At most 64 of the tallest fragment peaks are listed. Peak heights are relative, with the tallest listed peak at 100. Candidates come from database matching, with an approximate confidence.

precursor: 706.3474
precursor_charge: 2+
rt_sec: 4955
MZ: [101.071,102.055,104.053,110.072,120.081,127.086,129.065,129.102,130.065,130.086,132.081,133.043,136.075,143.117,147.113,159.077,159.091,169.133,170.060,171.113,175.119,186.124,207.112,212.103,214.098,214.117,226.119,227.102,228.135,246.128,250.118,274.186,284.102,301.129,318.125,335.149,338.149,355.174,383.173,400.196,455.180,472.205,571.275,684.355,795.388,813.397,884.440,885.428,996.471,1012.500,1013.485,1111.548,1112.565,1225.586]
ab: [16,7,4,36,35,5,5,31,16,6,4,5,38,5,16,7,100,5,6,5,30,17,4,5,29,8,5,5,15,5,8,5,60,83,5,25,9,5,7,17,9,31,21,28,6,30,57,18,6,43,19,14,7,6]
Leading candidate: WNVQAELVHC[Carbamidomethyl]R
ID confidence: 99%
Modifications: carbamidomethylation on C10
Cleavages seen: 10 of 10
Order not fixed by the main ion series: none
Peak annotations:
y1 175.119
y2 335.149
y3 472.205
y4 571.275
y5 684.355
y6 813.397
y7 884.440
y8 1012.500
y9 1111.548
y10 1225.586
b2 301.129
b3 400.196
y2-17 318.125
y3-17 455.180
y6-18 795.388
b2-17 284.102
b3-17 383.173
NV-28 internal 186.124
NV internal 214.117
VQ internal 228.135
imm(Q) 101.071
imm(E) 102.055
imm(H) 110.072
imm(C(cam)) 133.043
imm(W) 159.091

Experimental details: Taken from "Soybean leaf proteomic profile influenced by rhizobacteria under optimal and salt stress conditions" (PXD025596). Source organism: Glycine max. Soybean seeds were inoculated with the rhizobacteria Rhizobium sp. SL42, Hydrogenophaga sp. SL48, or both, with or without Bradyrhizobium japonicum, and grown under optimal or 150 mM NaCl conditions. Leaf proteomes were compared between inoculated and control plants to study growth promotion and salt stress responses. Conditions of this sample: material: leaf; setting: growth chamber, vermiculite; time: 28 days after planting. The peptides result from digestion with trypsin. Mass spectrometer used: Q Exactive HF.